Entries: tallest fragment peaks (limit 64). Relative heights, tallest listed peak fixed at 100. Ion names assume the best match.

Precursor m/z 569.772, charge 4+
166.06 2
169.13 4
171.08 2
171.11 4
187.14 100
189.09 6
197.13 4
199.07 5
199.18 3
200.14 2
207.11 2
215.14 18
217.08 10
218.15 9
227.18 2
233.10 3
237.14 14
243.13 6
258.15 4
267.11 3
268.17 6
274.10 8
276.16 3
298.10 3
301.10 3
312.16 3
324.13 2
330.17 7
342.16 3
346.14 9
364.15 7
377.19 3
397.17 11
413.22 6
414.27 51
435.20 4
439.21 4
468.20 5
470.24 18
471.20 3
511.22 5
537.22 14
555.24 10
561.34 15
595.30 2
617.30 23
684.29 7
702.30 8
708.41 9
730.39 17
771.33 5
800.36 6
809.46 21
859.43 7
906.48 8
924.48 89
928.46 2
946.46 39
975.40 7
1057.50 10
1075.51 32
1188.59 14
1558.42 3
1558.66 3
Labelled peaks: {"276.16": "y2", "413.22": "y3", "207.11": "y3 2+", "470.24": "y4", "617.30": "y5", "730.39": "y6", "859.43": "y7", "946.46": "y8", "1075.51": "y9", "1188.59": "y10", "237.14": "b2", "397.17": "b3", "468.20": "b4", "555.24": "b5", "702.30": "b6", "975.40": "b9", "258.15": "y2-H2O", "1057.50": "y9-H2O", "537.22": "b5-H2O", "684.29": "b6-H2O", "771.33": "b7-H2O", "274.10": "internal SEG", "324.13": "internal GHE", "342.16": "internal FGH", "346.14": "internal FSE-H2O", "364.15": "internal FSE", "471.20": "internal FGHE"}
Possible sequences:
  VHC[+57.0215]ASFSEGLLESELFGHEK (high)
PTMs: carbamidomethylation on C3
Chemical formula: C100H150N26O33S
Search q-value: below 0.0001
Source protein: Fused response regulator of ato opeon, in two-component system with AtoS: response regulator sigma54 interaction protein (atoC, A0A0B7GZQ0)
Position in protein: 198-217
Probable co-eluting peptide: TIDTFFPVAK [z=2] - b2 215.14, y2 218.15, b3 330.17, y4 414.27, y5 561.34, y6 708.41, y7 809.46, y8 924.48

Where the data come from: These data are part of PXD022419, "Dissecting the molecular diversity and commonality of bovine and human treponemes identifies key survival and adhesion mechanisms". Sample conditions: organism: Treponema phagedenis; material: cell pellet. Digested with trypsin. Acquisition was done on Q Exactive.